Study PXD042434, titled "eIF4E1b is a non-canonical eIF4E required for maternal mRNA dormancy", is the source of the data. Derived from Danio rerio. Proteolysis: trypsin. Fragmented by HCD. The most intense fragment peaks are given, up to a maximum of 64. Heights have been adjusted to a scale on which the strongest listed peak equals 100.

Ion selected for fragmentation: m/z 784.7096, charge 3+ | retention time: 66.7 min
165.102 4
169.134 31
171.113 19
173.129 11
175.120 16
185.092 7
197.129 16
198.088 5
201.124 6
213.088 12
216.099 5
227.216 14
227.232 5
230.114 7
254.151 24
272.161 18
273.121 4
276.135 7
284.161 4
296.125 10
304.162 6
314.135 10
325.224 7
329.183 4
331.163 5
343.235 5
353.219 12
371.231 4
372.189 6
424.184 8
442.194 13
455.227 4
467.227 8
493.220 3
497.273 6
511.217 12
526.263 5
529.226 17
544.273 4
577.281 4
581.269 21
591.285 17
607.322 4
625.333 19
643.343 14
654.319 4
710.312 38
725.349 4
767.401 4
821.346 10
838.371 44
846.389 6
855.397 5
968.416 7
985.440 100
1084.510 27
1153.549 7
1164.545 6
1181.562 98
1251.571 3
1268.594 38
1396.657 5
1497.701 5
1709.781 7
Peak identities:
  175.120 y1
  304.162 y2
  467.227 y3
  581.269 y4
  710.312 y5
  838.371 y6
  985.440 y7
  493.220 y7++
  1181.562 y9
  591.285 y9++
  1396.657 y11
  1497.701 y12
  1709.781 y14
  855.397 y14++
  171.113 b2
  272.161 b3
  371.231 b4
  643.343 b7
  821.346 y6-NH3
  968.416 y7-NH3
  1164.545 y9-NH3
  846.389 y14-H2O++
  254.151 b3-H2O
  353.219 b4-H2O
  497.273 b6-H2O
  625.333 b7-H2O
  1153.549 b12-H2O
  343.235 a4
  169.134 PV-CO internal
  173.129 TV-CO internal
  185.092 SP internal
  197.129 PV internal
  198.088 SQ-H2O internal
  201.124 TV internal
  213.088 PD internal
  216.099 SQ internal
  230.114 TQ internal
  273.121 GSQ internal
  276.135 FQ internal
  284.161 SPV internal
  296.125 PDT-H2O internal
  314.135 PDT internal
  329.183 ATVG internal
  372.189 VGSQ internal
  442.194 QPDT internal
  529.226 PDTQS internal
Candidate sequences:
1. VATVGSQPDTQSPVFQENYER (0.99)
Mods: none
Precursor mass error: +1.7 ppm
Share of listed intensity explained: 82%
Protein: Methylcrotonoyl-CoA carboxylase beta chain, mitochondrial (mccc2, Q6NWI5)
Residues: 31-51
Organism: Danio rerio
Neutral mass: 2351.107 Da